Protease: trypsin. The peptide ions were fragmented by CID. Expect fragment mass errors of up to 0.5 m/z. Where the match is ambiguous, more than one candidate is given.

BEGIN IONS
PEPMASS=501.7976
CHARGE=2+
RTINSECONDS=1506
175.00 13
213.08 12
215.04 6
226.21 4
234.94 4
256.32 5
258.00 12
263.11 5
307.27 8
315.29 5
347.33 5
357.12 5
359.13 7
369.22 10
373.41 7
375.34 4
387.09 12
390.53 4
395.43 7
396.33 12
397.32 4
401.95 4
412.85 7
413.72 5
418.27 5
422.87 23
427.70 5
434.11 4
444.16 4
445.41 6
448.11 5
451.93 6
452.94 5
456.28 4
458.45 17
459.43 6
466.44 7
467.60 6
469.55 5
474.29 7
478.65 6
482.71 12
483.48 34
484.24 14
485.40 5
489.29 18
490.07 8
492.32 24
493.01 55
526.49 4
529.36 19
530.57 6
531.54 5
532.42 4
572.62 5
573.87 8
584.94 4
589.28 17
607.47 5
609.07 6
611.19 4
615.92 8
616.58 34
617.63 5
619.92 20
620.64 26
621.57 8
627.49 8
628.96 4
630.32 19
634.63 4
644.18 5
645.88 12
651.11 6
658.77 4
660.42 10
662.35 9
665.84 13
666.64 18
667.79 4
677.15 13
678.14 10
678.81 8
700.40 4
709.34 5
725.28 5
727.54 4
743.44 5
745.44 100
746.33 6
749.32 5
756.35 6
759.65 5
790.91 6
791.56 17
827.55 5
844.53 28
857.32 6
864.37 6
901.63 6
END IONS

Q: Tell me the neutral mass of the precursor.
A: Computed: 1001.581 Da. Method: (m/z − 1.00728) × 2.

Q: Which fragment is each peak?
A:
529.36 → y5
616.58 → y6 +S
745.44 → y7 +E
844.53 → y8 +V
422.87 → y8^2
901.63 → y9 +G
258.00 → b3 +TGV
387.09 → b4 +E
474.29 → b5 +S
630.32 → b7 +GV
743.44 → b8 +L
369.22 → b4-H2O
456.28 → b5-H2O
493.01 → parent-H2O^2
617.63 → y6 13C
746.33 → y7 13C

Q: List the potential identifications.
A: TGVESGVLLK (firm)

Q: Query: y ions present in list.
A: y5, y6, y7, y8 and y9.